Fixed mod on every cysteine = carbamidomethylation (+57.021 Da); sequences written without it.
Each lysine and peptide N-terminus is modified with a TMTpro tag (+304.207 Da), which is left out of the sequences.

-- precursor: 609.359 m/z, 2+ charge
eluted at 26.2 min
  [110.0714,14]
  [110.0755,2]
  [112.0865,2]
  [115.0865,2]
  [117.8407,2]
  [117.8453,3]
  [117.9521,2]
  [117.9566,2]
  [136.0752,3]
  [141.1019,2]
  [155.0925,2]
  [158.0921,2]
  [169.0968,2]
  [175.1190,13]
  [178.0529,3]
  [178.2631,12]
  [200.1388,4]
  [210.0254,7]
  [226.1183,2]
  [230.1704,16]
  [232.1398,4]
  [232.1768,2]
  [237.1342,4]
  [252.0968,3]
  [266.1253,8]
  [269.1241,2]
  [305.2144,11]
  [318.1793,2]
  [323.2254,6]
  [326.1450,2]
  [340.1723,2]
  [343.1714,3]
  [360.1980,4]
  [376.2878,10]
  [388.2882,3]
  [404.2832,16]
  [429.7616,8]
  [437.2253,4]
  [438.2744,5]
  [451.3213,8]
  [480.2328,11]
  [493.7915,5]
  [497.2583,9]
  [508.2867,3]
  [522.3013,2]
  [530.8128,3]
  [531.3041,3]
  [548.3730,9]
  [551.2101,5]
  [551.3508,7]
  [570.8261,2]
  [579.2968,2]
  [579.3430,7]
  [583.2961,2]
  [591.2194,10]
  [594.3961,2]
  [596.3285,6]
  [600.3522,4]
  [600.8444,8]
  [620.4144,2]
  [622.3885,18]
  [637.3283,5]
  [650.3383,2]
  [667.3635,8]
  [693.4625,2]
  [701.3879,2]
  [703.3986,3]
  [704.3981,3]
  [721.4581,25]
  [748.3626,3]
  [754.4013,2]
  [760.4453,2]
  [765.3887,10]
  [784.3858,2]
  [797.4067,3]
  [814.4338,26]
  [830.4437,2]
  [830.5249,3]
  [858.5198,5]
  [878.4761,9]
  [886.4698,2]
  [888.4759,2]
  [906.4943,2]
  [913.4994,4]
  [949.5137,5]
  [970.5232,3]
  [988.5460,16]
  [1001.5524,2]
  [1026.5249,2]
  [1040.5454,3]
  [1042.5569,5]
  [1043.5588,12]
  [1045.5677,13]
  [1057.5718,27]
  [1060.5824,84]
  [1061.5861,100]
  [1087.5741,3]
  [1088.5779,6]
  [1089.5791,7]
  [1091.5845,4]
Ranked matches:
- VFAVHQGR (99%)
Modified residues: only the fixed ones | Molecular formula: C49[13C]7H89N15[15N]2O13 | Calculated mass: 1216.7001 Da | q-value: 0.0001 | From protein: Fibronectin (Fn1, P11276) | Taxon: Mus musculus | Residues the ladder does not order: none
Interpreted peaks: y7 814.4338, b4 721.4581, b3 622.3885, b1 404.2832, Imm-H 110.0714, y1 175.1190, cleaved tag 305.2144, y4-NH3 480.2328, a1 376.2878, y4 497.2583, parent-NH3^2 600.8444, y6 667.3635, b5^2 429.7616, b2 551.3508, y5 596.3285, b5 858.5198, b6^2 493.7915, y3 360.1980, parent-H2O^2 600.3522, y2 232.1398, y3-NH3 343.1714, a5 830.5249, y7-NH3 797.4067, a4 693.4625, y1-NH3 158.0921, b7^2 522.3013, a3 594.3961, y5-NH3 579.2968, Imm-R-NH3 112.0865, int. FAV 318.1793, y6-NH3 650.3383

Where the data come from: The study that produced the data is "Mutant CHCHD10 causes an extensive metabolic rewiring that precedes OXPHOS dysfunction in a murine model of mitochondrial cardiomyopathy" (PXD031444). Species sampled: Mus musculus. Sample details: material: heart. Digestion protease: trypsin. The fragmentation method was HCD, and the measurements were made on Orbitrap Fusion Lumos.